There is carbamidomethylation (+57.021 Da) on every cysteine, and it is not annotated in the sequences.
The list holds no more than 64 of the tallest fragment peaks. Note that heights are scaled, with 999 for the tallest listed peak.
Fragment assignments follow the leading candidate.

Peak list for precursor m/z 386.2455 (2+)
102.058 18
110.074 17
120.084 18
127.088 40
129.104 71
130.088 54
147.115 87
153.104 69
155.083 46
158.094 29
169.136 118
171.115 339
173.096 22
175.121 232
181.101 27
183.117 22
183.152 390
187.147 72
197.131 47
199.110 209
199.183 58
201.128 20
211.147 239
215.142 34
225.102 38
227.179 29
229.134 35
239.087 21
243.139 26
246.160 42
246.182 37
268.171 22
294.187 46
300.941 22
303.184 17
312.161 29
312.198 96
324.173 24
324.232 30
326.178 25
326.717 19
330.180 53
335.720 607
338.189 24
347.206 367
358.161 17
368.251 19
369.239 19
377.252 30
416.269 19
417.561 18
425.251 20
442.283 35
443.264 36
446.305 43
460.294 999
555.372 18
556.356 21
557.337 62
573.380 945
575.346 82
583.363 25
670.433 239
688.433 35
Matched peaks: 175.121 y1+ +R, 246.160 y2+ +A, 347.206 y3+ +T, 460.294 y4+ +L, 573.380 y5+ +L, 670.433 y6+ +P, 335.720 y6++, 199.110 b2+ +TP, 312.198 b3+ +L, 158.094 y1-NH3+, 229.134 y2-NH3+, 330.180 y3-NH3+, 442.283 y4-H2O+, 443.264 y4-NH3+, 555.372 y5-H2O+, 556.356 y5-NH3+, 326.717 y6-H2O++, 181.101 b2-H2O+, 294.187 b3-H2O+, 171.115 a2+, 155.083 int TA-H2O, 173.096 int TA, 183.152 int PL-CO, 187.147 int LT-CO, 197.131 int LT-H2O, 199.183 int LL-CO, 211.147 int PL, 215.142 int LT, 227.179 int LL, 324.232 int PLL
Proposed peptides:
1. TPLLTAR | 99%
Mods: none
Molecular formula: C34H62N10O10
Theoretical neutral mass: 770.4650 Da
Precursor error: +14.8 ppm
Matched intensity: 82%
Bond coverage: 6 of 6
Stretches of unproven order: none

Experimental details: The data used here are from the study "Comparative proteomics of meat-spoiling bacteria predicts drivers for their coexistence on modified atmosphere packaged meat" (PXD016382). Enzyme used for proteolysis: trypsin. Instrument: Q Exactive HF-X; fragmentation: HCD.